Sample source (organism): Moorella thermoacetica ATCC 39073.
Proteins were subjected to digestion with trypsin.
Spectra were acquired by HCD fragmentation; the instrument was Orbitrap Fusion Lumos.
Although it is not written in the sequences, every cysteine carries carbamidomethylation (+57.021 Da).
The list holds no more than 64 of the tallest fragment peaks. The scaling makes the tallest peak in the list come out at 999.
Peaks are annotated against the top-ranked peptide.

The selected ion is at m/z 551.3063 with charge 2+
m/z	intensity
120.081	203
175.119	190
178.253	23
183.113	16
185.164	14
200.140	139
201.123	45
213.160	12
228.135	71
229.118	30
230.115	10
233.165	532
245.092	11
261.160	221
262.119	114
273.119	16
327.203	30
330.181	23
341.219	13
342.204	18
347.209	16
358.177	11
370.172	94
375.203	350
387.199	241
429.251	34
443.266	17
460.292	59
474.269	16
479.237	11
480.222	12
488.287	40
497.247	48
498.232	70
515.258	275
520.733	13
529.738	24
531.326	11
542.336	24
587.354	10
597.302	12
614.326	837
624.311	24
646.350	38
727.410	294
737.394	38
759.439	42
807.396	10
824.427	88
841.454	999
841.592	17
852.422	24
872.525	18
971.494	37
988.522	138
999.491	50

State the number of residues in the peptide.
Length: 9 residues.

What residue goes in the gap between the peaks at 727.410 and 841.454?
For a gap of 114.044, the match is asparagine (N), with residue mass 114.043.

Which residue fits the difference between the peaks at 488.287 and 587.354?
The two peaks differ by 99.067; this matches valine (V), residue mass 99.068.

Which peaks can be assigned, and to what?
175.119 y1
387.199 y3
515.258 y4
614.326 y5
727.410 y6
841.454 y7
988.522 y8
261.160 b2
375.203 b3
488.287 b4
587.354 b5
273.119 y2-NH3
370.172 y3-NH3
497.247 y4-H2O
498.232 y4-NH3
597.302 y5-NH3
824.427 y7-NH3
971.494 y8-NH3
358.177 b3-NH3
233.165 a2
347.209 a3
460.292 a4
185.164 internal-IV-CO
200.140 internal-NI-CO
213.160 internal-IV
228.135 internal-NI
262.119 internal-FN
327.203 internal-NIV
341.219 internal-IVQ
474.269 internal-FNIV
120.081 imm F

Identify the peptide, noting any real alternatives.
LFNIVQPDR 99%